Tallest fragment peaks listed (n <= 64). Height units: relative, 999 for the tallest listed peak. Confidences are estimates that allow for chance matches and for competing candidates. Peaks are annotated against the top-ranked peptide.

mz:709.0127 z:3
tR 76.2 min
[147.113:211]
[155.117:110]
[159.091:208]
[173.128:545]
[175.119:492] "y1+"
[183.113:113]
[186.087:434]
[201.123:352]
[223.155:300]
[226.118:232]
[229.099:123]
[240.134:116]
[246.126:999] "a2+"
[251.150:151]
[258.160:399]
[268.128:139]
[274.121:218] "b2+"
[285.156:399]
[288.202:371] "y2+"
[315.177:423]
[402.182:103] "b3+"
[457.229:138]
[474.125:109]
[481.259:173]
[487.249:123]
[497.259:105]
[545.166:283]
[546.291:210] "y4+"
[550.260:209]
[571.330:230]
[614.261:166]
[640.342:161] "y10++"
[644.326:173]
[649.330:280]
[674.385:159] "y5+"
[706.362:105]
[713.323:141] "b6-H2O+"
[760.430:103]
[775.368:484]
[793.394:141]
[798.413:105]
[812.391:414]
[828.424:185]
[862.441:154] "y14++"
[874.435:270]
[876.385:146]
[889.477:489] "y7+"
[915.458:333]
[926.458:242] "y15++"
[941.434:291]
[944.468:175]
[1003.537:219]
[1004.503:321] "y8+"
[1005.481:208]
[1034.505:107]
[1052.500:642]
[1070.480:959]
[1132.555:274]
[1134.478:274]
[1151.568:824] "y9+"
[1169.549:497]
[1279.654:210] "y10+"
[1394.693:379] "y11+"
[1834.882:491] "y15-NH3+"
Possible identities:
* C[Carbamidomethyl]LQESIDKFDSQKEELR (prob. 99%)
Modified residues: carbamidomethylation on C1 | Chemical formula: C89H145N25O33S | Precursor error: +0.3 ppm | Cleavages seen: 11 of 16 | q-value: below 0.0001 | Protein match: Sh3 domain grb2-like protein B1 (Endophilin B1) (G4V6X1) | Position in protein: 208-224

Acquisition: The sample under study is from Schistosoma mansoni. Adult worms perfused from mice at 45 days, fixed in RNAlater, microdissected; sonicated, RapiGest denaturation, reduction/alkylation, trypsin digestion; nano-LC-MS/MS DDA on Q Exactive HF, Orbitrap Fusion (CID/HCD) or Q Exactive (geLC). Sample conditions: material: male posterior third (back end); time: adult, 45 days after mouse infection; sex: male. The proteins had been digested by trypsin.